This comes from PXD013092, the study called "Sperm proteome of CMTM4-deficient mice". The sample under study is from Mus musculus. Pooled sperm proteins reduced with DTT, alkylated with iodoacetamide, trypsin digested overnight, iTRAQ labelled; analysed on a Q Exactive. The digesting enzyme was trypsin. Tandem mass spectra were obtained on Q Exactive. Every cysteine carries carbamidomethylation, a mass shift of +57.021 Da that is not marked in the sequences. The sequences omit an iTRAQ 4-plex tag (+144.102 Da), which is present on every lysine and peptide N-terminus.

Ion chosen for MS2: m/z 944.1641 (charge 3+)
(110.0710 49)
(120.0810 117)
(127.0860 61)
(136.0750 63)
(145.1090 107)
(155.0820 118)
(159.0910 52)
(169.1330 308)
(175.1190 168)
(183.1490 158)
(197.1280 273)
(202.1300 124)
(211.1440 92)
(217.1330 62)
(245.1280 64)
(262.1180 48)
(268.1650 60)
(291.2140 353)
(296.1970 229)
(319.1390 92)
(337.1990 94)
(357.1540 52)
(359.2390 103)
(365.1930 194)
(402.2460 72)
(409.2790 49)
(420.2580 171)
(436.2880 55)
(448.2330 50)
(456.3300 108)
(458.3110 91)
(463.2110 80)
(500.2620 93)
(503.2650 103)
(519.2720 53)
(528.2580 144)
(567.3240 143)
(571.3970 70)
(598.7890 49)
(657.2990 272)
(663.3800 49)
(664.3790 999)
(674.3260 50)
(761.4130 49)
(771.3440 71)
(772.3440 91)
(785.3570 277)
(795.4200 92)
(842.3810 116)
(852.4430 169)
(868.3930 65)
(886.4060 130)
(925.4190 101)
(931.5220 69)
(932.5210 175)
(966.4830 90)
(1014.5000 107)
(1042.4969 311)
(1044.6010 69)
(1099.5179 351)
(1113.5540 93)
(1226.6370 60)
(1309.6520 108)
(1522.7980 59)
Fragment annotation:
m/z 291.21: y1 +K
m/z 420.26: y2 +E
m/z 567.32: y3 +F
m/z 664.38: y4 +P
m/z 795.42: y5 +M
m/z 852.44: y6 +G
m/z 966.48: y7 +N
m/z 1113.55: y8 +F
m/z 1226.64: y9 +L
m/z 761.41: y12^2+ +PVV
m/z 202.13: b1 +G
m/z 365.19: b2 +Y
m/z 528.26: b3 +Y
m/z 657.30: b4 +E
m/z 785.36: b5 +Q
m/z 886.41: b6 +T
m/z 1042.50: b8 +GV
m/z 1099.52: b9 +G
m/z 1309.65: b11 +PL
m/z 402.25: y2-18
m/z 868.39: b6-18
m/z 925.42: b7-18
m/z 337.20: a2
m/z 500.26: a3
m/z 1014.50: a8
m/z 127.09: int GP-28
m/z 155.08: int GP
m/z 169.13: int PV-28
m/z 183.15: int PL-28
m/z 197.13: int PV
m/z 211.14: int PL
m/z 217.13: int PF-28
m/z 245.13: int PF
m/z 262.12: int FN
m/z 268.17: int GPL
m/z 296.20: int PVV
m/z 319.14: int FNG
m/z 409.28: int LPVV
m/z 120.08: immonium F
m/z 136.08: immonium Y
m/z 145.11: intact tag
Ranked matches:
#1 GYYEQTGVGPLPVVLFNGMPFEK [high]
Mods: only the fixed ones | Theoretical neutral mass: 2829.4655 Da | Precursor error: +1.8 ppm | Bonds covered: 18 of 22 | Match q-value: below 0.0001 | From protein: UDP-glucose:glycoprotein glucosyltransferase 1 (Uggt1, Q6P5E4) | Location: 621-643 | Protein's organism: Mus musculus